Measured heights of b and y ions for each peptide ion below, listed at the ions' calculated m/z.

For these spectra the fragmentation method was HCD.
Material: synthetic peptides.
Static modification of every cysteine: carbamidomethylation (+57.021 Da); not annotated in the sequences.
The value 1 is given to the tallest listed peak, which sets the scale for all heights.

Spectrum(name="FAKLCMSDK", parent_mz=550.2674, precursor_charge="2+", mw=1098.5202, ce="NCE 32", mz_values=[147.113,219.113,262.140,347.208,349.172,441.215,460.292,476.733,480.212,620.323,640.243,753.327,838.395,881.422,952.459], intensity_values=[0.340,0.210,0.140,0.090,0.210,0.870,0.220,0.520,0.190,0.060,0.620,1.000,0.030,0.580,0.210], ion=["y1","b2","y2","b3","y3","y7++","b4","y8++","y4","b5","y5","y6","b7","y7","y8"])

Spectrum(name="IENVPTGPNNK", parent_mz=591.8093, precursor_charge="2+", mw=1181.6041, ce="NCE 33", mz_values=[147.113,243.134,261.156,357.177,364.190,456.245,472.251,529.273,535.267,630.321,727.373,826.442,940.485,1069.527], intensity_values=[0.150,0.310,0.020,0.510,0.060,0.060,0.050,0.140,0.020,0.070,1.000,0.050,0.180,0.040], ion=["y1","b2","y2","b3","y7++","b4","y4","y5","y10++","y6","y7","y8","y9","y10"])

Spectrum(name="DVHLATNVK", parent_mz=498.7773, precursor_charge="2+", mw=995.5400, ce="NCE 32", mz_values=[147.113,215.103,246.181,352.162,360.224,391.730,441.264,461.272,465.246,532.309,536.283,637.330,645.393,751.373,782.452,850.442], intensity_values=[0.210,0.020,0.070,0.450,0.040,1.000,0.100,0.090,0.130,0.390,0.090,0.070,0.480,0.100,0.170,0.040], ion=["y1","b2","y2","b3","y3","y7++","y8++","y4","b4","y5","b5","b6","y6","b7","y7","b8"])

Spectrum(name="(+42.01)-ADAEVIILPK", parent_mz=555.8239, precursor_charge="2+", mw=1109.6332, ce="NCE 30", mz_values=[147.113,229.082,244.166,300.119,357.250,406.268,429.162,441.787,470.334,528.230,583.418,641.314,682.486,754.398,811.529,882.566,997.593], intensity_values=[0.230,0.440,0.940,0.700,0.650,0.040,0.670,0.030,0.330,0.620,0.680,0.510,1.000,0.190,0.790,0.180,0.140], ion=["y1","b2","y2","b3","y3","y7++","b4","y8++","y4","b5","y5","b6","y6","b7","y7","y8","y9"])

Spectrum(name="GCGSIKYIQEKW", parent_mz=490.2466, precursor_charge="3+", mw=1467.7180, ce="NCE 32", mz_values=[205.097,218.059,333.192,462.235,497.771,554.313,590.293,597.830,626.340,703.377,766.355,866.441,994.536], intensity_values=[1.000,0.790,0.790,0.263,0.263,0.237,0.474,0.211,0.816,0.368,0.342,0.526,0.395], ion=["y1","b2","y2","y3","y7++","y8++","y4","y9++","y10++","y5","b7","y6","y7"])

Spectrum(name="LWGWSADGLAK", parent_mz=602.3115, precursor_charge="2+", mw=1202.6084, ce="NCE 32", mz_values=[147.113,218.150,300.171,331.234,357.192,388.255,503.282,545.769,574.320,661.352,847.431,904.452,1090.532], intensity_values=[0.060,0.080,0.250,0.030,0.080,0.200,0.110,0.020,0.090,0.330,0.140,1.000,0.090], ion=["y1","y2","b2","y3","b3","y4","y5","y10++","y6","y7","y8","y9","y10"])

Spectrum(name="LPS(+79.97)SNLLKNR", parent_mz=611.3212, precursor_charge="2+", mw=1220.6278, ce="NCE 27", mz_values=[175.119,211.144,289.162,378.142,379.238,417.257,422.754,465.174,530.341,554.779,579.217,643.425,692.302,757.468,805.386,844.500,933.481,1011.498,1108.551], intensity_values=[0.200,0.370,0.300,0.220,0.040,0.460,0.240,0.020,0.410,1.000,0.100,0.280,0.120,0.180,0.080,0.820,0.060,0.360,0.040], ion=["y1","b2","y2","b3","y6++","y3","y7++","b4","y4","y9++","b5","y5","b6","y6","b7","y7","b8","y8","y9"])

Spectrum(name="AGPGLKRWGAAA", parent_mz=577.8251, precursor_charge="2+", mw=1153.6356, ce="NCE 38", mz_values=[129.066,161.092,226.119,232.129,283.140,289.151,396.224,433.753,436.759,462.264,465.269,475.230,497.783,513.796,533.301,542.307,631.331,680.420,759.426,866.500,872.510,923.521,929.532,994.558,1026.584,1083.606], intensity_values=[0.110,0.240,0.040,0.030,0.140,0.020,0.030,0.270,0.040,0.140,0.140,0.020,0.200,1.000,0.110,0.740,0.270,0.040,0.560,0.070,0.190,0.030,0.600,0.050,0.110,0.040], ion=["b2","y2","b3","y3","b4","y4","b5","b8++","y8++","b9++","y9++","y5","b10++","y10++","b11++","y11++","y6","b7","y7","b8","y8","b9","y9","b10","y10","y11"])

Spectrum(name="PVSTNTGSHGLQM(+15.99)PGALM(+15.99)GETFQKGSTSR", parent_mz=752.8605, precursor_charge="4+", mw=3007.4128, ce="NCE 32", mz_values=[175.119,197.128,262.151,284.160,318.177,382.206,441.209,455.741,469.720,506.265,507.252,526.262,561.610,590.291,599.297,600.299,635.347,663.809,672.814,729.356,740.846,744.352,763.406,764.875,776.365,793.386,803.714,832.907,837.397,841.912,875.411,881.411,906.424,909.094,910.474,915.430,916.430,938.104,938.433,971.127,979.459,999.456,1011.522,1051.517,1064.512,1140.564,1179.575,1197.586,1326.611,1344.621,1457.705], intensity_values=[0.080,0.640,0.030,0.170,0.050,0.050,0.060,0.030,0.180,0.120,0.440,0.080,0.090,0.200,0.100,0.030,0.190,0.200,0.140,0.140,0.040,0.090,0.210,0.070,0.080,0.070,0.040,0.110,0.070,1.000,0.090,0.060,0.050,0.090,0.140,0.130,0.090,0.680,0.810,0.100,0.040,0.040,0.180,0.060,0.080,0.030,0.070,0.260,0.040,0.090,0.060], ion=["y1","b2","y2","b3","y6++","y7++","b9++","y8++","b10++","y9++","y5","b11++","y16+++","b12++","y11++","b6","y6","b13++","y12++","y13++","b15++","b8","y7","y14++","b16++","y15++","y23+++","b17++","y24+++","y16++","y25+++","b9","b18++","y26+++","y8","y17++","b27+++","y27+++","b10","y28+++","y18++","b20++","y9","b11","y20++","y10","b12","y11","b13","y12","y13"])